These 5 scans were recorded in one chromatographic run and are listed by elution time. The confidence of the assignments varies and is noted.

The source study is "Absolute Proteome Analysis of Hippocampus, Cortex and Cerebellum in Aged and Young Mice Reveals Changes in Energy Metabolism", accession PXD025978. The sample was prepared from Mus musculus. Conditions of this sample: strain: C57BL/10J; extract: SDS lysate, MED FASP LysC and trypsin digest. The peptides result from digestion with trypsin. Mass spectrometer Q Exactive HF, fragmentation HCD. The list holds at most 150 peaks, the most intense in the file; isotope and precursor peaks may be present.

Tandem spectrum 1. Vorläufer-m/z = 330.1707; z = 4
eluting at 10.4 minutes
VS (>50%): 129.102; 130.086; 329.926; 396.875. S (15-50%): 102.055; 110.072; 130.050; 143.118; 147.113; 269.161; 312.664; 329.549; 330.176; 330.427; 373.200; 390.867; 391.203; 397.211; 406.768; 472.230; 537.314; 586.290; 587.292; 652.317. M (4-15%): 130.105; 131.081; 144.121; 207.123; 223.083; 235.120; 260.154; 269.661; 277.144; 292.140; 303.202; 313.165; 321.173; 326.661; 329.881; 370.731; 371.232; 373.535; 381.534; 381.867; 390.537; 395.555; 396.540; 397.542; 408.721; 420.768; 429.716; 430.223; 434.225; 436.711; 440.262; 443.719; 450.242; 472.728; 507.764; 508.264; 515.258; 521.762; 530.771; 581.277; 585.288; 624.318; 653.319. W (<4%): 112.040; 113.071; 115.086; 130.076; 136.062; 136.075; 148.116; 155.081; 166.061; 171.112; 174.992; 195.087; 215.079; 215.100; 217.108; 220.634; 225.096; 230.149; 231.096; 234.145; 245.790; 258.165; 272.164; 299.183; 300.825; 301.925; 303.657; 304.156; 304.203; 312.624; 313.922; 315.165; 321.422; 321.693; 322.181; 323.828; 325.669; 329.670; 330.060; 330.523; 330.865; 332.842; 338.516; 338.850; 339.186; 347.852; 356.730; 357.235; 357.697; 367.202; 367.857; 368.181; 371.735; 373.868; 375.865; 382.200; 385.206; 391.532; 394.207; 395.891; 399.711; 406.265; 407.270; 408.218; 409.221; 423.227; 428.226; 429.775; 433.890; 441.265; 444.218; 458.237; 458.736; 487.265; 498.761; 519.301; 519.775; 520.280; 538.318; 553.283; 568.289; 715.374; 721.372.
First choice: [Acetyl]-SAARESHPHGVK (fair)
Fragment annotation:
mz,ion
102.055,a1
110.072,imm(H)
129.102,y1-H2O
130.050,b1
130.086,y1-NH3
147.113,y1
148.116,y1 M+1
220.634,y4++
269.161,y5++
269.661,y5++ M+1
292.140,internal-PHG
299.183,internal-AAR
303.202,y3
304.203,y3 M+1
325.669,p-H2O++++
373.200,y10+++
373.535,y10+++ M+1
373.868,y10+++ M+2
396.875,y11+++
397.211,y11+++ M+1
397.542,y11+++ M+2
428.226,b4
440.262,y4
441.265,y4 M+1
444.218,internal-ARES
537.314,y5
538.318,y5 M+1

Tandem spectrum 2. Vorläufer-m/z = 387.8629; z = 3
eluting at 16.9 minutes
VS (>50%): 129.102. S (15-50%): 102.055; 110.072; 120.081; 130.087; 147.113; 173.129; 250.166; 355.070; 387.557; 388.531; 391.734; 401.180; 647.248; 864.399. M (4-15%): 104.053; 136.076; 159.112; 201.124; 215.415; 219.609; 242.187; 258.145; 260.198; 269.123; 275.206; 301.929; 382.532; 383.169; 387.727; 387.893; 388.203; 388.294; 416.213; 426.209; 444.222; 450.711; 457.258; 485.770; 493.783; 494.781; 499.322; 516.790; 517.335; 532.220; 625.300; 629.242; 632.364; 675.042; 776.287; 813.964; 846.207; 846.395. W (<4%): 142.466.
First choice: no confident match

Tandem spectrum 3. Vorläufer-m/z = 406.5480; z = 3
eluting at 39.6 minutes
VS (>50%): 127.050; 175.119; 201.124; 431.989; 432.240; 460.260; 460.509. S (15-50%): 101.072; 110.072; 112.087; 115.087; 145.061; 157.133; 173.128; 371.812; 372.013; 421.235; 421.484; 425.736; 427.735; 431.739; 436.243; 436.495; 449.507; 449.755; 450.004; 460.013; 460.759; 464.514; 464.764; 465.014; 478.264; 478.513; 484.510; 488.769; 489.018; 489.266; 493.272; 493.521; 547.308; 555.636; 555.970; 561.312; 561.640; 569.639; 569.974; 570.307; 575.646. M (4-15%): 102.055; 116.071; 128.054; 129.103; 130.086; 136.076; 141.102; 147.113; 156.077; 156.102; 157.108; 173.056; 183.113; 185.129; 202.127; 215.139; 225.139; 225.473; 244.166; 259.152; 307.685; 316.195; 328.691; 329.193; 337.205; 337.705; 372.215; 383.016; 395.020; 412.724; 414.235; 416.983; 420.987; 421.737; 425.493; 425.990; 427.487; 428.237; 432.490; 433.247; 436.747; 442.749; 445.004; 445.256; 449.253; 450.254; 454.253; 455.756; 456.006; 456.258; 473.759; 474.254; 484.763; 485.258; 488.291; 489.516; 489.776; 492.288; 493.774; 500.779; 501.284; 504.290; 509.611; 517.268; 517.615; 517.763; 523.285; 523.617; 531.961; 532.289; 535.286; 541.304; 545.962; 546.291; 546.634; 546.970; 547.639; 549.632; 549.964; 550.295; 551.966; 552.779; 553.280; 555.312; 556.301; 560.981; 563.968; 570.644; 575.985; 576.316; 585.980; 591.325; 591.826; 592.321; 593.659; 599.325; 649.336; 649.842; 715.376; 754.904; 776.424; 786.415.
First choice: unknown

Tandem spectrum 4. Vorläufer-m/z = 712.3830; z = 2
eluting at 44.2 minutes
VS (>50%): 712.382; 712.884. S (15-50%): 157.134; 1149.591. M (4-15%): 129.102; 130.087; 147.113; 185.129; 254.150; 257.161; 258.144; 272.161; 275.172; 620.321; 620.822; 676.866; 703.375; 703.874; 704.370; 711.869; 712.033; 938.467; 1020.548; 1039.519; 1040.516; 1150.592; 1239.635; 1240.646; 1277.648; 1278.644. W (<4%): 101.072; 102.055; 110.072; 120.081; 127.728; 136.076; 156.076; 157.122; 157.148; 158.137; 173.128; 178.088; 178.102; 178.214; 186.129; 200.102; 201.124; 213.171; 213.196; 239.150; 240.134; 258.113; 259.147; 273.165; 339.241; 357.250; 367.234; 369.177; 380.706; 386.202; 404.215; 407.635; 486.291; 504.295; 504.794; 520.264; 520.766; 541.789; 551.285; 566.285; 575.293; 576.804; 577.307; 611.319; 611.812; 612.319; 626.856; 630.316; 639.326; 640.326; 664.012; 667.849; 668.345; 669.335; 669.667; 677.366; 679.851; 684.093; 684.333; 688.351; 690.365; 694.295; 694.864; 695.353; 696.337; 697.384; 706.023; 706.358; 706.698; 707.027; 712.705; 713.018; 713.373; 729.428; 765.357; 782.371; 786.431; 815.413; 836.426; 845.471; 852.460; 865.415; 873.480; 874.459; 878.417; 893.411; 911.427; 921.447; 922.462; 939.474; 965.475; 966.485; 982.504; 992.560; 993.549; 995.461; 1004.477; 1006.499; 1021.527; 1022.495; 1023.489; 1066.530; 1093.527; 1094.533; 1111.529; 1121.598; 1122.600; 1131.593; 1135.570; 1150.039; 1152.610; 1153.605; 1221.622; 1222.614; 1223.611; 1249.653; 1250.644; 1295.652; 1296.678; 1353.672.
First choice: unidentified

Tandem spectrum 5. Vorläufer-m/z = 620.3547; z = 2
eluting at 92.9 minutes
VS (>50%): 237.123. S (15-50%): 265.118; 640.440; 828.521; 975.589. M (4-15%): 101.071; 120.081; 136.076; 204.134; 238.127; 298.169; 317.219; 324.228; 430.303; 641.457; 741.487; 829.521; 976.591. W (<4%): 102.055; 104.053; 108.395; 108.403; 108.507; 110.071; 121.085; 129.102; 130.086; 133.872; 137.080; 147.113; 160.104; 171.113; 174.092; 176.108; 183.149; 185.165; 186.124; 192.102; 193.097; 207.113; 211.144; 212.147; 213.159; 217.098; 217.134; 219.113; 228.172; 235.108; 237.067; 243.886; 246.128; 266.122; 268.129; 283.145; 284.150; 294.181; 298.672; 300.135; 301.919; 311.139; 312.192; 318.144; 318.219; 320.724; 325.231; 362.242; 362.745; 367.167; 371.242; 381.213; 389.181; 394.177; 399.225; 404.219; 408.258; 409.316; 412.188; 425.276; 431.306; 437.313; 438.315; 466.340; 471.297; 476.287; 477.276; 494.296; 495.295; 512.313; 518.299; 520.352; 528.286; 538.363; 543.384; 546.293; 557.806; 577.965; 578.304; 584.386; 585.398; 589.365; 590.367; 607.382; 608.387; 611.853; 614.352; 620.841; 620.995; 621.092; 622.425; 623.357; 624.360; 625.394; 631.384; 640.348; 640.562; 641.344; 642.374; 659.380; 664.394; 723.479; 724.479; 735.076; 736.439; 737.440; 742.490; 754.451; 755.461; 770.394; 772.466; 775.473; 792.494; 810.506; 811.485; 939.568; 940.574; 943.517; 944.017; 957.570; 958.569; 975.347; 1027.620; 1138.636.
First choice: unassigned